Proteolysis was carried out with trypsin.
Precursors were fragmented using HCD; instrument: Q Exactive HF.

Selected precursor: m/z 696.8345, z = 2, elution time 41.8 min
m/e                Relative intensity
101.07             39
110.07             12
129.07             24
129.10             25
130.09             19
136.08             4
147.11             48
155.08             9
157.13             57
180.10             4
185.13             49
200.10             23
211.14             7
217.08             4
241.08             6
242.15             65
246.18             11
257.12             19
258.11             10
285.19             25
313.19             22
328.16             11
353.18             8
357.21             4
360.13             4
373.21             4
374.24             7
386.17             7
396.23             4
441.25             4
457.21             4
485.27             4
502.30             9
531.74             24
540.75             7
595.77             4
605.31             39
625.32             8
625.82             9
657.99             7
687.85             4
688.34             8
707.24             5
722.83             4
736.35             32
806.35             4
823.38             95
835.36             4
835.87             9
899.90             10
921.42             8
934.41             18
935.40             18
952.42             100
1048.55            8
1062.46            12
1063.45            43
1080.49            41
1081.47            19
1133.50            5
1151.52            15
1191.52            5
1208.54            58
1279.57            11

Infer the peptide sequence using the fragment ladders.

For the precursor at m/z 696.8345 in charge state 2+, the neutral mass is 1391.654 Da.

y ladder, starting at 19.018 for water plus a proton, read from the C-terminus:
y1 147.11: +128.09 = K
y2 246.18: +99.07 = V
y3 374.24: +128.06 = Q
y4 502.30: +128.06 = Q
y5 605.31: +103.01 = C
y6 736.35: +131.04 = M
y7 823.38: +87.03 = S
y8 952.42: +129.04 = E
y9 1080.49: +128.07 = Q
y10 1151.52: +71.03 = A
y11 1208.54: +57.02 = G
y12 1279.57: +71.03 = A
Remaining mass between the last y ion and MH+: 113.09 = L/I

b ladder (N-terminus first), start = proton (1.007):
b2 185.13: +184.12 = possibly A + L/I
b3 242.15: +57.02 = G
b4 313.19: +71.04 = A
b5 441.25: +128.06 = Q

Match: LAGAQESMCQQVK, calculated mass 1391.654 Da. The ladders do not distinguish L from I.

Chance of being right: 99%
Interpreted peaks:
147.11 y(1)
246.18 y(2)
374.24 y(3)
502.30 y(4)
605.31 y(5)
736.35 y(6)
823.38 y(7)
952.42 y(8)
1080.49 y(9)
540.75 y(9)^2
1151.52 y(10)
1208.54 y(11)
1279.57 y(12)
185.13 b(2)
242.15 b(3)
313.19 b(4)
441.25 b(5)
129.10 y(1)-18
130.09 y(1)-17
357.21 y(3)-17
485.27 y(4)-17
806.35 y(7)-17
934.41 y(8)-18
935.40 y(8)-17
1063.45 y(9)-17
531.74 y(9)-18^2
1191.52 y(11)-17
595.77 y(11)-18^2
157.13 a(2)
285.19 a(4)
129.07 int AG
200.10 int AQ
217.08 int ES
257.12 int QQ
258.11 int QE
328.16 int AGAQ
360.13 int CQQ
386.17 int GAQE
101.07 imm Q